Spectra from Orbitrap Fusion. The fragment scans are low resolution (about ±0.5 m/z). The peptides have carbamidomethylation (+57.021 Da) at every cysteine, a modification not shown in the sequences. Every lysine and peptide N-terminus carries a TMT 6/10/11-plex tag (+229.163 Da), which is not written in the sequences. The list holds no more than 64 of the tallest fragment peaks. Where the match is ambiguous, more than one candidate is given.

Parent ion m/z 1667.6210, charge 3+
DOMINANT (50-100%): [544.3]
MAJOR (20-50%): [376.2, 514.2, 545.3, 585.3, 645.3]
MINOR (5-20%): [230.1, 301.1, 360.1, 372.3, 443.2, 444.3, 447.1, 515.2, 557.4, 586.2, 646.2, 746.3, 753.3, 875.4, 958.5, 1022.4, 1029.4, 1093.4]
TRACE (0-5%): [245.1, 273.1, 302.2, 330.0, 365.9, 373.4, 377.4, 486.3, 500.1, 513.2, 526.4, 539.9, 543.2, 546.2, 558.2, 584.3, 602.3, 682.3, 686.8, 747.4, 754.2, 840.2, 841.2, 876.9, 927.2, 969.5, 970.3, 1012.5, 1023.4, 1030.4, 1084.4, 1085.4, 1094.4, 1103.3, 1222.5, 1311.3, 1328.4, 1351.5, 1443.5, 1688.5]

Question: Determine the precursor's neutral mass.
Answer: Neutral mass: 4999.841 Da; formula: (m/z − 1.00728) × 3.

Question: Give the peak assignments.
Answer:
- a1, 273.1
- b1, 301.1
- b2, 372.3
- y1, 376.2
- y1 isotope, 377.4
- b3, 443.2
- b3 isotope, 444.3
- y2, 447.1
- b4, 514.2
- b4 isotope, 515.2
- y3, 544.3
- y3 isotope, 545.3
- b5, 585.3
- b5 isotope, 586.2
- y4, 645.3
- y4 isotope, 646.2
- b6, 682.3
- y5, 746.3
- y5 isotope, 747.4
- b7, 753.3
- b7 isotope, 754.2
- b8, 840.2
- y6, 875.4
- b9, 969.5
- y7, 1022.4
- y7 isotope, 1023.4
- b10, 1084.4
- b10 isotope, 1085.4
- y8, 1093.4
- y8 isotope, 1094.4
- y9, 1222.5
- b12, 1328.4
- y10, 1351.5
- b13, 1443.5

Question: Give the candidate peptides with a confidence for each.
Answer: AAAAAPASEDEDDEDDEDDEDDDDDEEDDS[+79.9663]EEEAM[+15.9949]ETTPAK
Certainty: 0.99
Runners-up: none

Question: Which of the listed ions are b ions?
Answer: b1, b2, b3, b4, b5, b6, b7, b8, b9, b10, b12 and b13.